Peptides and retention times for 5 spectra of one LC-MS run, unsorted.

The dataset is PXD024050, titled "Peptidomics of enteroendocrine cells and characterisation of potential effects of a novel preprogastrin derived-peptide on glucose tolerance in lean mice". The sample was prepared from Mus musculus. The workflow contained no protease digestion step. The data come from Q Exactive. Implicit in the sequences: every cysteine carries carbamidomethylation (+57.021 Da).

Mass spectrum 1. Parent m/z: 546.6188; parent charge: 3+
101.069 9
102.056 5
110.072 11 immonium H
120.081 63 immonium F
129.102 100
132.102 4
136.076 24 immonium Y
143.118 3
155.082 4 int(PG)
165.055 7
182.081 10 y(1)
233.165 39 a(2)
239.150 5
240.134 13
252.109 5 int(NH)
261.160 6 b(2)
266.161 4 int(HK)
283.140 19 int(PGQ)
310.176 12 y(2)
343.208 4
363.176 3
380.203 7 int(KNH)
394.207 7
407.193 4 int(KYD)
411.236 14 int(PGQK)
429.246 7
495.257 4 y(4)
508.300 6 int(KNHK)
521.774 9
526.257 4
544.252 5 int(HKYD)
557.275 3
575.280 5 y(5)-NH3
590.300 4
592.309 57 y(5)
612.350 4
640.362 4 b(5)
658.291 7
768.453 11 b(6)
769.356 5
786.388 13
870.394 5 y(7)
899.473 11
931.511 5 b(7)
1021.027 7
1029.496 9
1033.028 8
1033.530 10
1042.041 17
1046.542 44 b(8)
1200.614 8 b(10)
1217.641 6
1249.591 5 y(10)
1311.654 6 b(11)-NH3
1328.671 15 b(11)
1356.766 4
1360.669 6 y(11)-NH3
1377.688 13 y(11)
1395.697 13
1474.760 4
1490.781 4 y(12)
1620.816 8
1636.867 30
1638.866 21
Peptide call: FLKNHKYDPGQKY
Match confidence: 0.99
Eluted at 31.7 min

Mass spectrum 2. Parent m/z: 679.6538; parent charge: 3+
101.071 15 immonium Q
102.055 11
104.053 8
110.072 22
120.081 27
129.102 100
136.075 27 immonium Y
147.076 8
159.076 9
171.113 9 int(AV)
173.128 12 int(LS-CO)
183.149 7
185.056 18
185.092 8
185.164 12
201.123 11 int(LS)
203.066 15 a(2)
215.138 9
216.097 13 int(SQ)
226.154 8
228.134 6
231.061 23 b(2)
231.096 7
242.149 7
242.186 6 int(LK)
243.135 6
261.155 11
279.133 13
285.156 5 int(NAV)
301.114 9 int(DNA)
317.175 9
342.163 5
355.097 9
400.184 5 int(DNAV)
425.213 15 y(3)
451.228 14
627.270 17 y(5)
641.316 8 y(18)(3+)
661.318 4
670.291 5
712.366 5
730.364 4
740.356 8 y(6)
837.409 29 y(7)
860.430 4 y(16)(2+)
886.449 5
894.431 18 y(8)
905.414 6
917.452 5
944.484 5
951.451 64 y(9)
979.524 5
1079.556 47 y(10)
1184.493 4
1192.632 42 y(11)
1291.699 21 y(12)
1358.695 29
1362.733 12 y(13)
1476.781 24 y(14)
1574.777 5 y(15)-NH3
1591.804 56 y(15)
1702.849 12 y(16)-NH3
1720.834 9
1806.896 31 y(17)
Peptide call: DDSQDNAVLKGGPLSDSYR
Match confidence: 0.99
Eluted at 49.3 min

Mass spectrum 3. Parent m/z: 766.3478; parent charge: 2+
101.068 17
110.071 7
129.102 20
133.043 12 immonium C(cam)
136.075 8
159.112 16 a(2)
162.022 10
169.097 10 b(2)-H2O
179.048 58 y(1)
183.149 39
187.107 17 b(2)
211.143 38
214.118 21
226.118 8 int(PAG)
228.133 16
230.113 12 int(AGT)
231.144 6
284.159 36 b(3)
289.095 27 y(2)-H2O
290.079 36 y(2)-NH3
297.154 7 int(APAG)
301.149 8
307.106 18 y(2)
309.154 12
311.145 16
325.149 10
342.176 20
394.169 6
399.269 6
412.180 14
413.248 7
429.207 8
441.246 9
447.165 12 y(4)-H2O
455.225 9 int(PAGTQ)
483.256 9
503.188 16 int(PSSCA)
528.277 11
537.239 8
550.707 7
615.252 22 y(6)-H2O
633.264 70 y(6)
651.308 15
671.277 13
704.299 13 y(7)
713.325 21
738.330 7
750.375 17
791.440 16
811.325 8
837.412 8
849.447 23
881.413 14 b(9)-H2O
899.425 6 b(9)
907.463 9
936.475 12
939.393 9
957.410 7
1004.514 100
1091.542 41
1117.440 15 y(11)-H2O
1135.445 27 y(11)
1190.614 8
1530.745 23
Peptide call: SVPLPSSCAPAGTQC
Match confidence: 0.99
Likely also present: GGVQVSPPNENVVVH, charge 2, m/z 766.40; its peaks: b(3) 214.118, b(4) 342.176, b(5) 441.246, b(6) 528.277, y(8) 907.463, y(9) 1004.514, y(10) 1091.542, y(11) 1190.614
Eluted at 46.8 min

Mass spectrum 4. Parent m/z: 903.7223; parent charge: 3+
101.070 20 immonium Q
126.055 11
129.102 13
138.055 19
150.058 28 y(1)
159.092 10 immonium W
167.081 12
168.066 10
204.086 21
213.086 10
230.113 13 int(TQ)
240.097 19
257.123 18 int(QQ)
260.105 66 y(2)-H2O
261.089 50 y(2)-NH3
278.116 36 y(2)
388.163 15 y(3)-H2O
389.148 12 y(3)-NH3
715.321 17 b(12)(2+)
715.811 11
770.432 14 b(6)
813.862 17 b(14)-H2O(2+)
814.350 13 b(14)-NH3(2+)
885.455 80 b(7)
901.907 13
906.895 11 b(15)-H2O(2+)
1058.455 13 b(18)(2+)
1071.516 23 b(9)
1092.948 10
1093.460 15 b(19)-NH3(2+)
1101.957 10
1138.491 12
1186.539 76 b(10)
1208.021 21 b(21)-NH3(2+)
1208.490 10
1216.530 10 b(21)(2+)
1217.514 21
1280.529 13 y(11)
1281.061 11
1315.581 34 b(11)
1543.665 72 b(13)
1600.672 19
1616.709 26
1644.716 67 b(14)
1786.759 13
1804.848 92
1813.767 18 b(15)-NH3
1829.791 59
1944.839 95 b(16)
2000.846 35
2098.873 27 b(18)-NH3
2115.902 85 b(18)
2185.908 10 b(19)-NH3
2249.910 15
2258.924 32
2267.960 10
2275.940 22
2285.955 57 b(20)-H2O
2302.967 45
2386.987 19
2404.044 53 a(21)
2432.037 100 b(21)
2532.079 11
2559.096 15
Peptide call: RLRTQDDGEDENNTWNGNSTQQM
Match confidence: 0.99
Eluted at 37.9 min

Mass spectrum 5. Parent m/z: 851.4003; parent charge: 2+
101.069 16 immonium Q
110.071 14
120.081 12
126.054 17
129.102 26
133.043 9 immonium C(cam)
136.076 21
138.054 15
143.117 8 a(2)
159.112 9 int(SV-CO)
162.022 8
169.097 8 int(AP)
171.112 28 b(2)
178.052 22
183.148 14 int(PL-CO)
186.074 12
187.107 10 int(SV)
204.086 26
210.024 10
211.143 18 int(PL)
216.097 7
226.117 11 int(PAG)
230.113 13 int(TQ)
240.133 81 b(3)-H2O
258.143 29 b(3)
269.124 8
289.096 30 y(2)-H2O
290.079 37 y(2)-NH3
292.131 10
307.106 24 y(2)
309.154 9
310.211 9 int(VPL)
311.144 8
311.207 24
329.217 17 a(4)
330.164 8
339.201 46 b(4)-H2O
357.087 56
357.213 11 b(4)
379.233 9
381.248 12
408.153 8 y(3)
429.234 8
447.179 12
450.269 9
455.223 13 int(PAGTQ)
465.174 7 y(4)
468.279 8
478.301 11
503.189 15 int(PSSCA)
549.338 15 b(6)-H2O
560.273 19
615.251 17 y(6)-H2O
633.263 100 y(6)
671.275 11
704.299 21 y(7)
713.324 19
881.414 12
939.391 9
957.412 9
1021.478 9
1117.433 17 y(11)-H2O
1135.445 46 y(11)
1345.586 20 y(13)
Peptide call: VASVPLPSSCAPAGTQC
Match confidence: 0.99
Eluted at 51.3 min